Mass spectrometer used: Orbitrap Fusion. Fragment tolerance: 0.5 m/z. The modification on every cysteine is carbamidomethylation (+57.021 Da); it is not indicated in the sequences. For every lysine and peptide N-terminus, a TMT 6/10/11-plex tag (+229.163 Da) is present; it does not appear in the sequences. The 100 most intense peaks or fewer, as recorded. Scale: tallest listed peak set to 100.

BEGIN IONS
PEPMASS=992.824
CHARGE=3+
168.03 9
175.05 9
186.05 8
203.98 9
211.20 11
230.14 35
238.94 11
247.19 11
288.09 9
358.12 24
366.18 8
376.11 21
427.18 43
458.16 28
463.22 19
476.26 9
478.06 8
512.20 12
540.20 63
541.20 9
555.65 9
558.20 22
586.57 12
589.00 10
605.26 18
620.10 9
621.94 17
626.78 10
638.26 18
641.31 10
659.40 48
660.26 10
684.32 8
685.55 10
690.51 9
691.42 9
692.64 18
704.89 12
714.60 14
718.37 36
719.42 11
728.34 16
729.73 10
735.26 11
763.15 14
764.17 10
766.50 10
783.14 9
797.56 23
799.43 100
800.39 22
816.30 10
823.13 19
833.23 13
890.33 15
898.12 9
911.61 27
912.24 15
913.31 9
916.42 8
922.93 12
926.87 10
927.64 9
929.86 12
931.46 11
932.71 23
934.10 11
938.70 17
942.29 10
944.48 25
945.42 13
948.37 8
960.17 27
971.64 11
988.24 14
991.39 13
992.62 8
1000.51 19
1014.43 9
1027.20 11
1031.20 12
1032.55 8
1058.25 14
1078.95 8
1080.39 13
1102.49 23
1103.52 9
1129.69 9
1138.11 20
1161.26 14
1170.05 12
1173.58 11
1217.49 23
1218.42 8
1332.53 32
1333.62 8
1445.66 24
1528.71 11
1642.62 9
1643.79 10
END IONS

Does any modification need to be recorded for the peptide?
Yes, the peptide is modified: phosphorylation on S2 and oxidation on M11.

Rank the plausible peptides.
QS[Phospho]LPPVTTHNM[Oxidation]IDDSTDPILSTIR 0.99

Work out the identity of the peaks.
m/z 175.05: y1
m/z 288.09: y2
m/z 476.26: y4
m/z 799.43: y7
m/z 1102.49: y10
m/z 1217.49: y11
m/z 1332.53: y12
m/z 1445.66: y13
m/z 1170.05: y21(2+)
m/z 358.12: b1
m/z 638.26: b3
m/z 735.26: b4
m/z 931.46: b6
m/z 766.50: b11(2+)
m/z 823.13: b12(2+)
m/z 1138.11: b18(2+)
m/z 684.32: y6-18
m/z 427.18: b2-98
m/z 540.20: b3-98
m/z 1080.39: b17-18(2+)
m/z 458.16: y4-18 or y8(2+)
m/z 1014.43: b7-18 or y18-18(2+)
m/z 960.17: precursor-98(3+)
m/z 541.20: b3-98 iso1
m/z 800.39: y7 iso1
m/z 1103.52: y10 iso1
m/z 1218.42: y11 iso1
m/z 1333.62: y12 iso1

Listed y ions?
y1, y2, y4, y7, y10, y11, y12, y13 and y21.

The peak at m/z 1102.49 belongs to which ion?
The ion y10 gives the peak at m/z 1102.49; it corresponds to the last 10 residues (STDPILSTIR), charge 1+.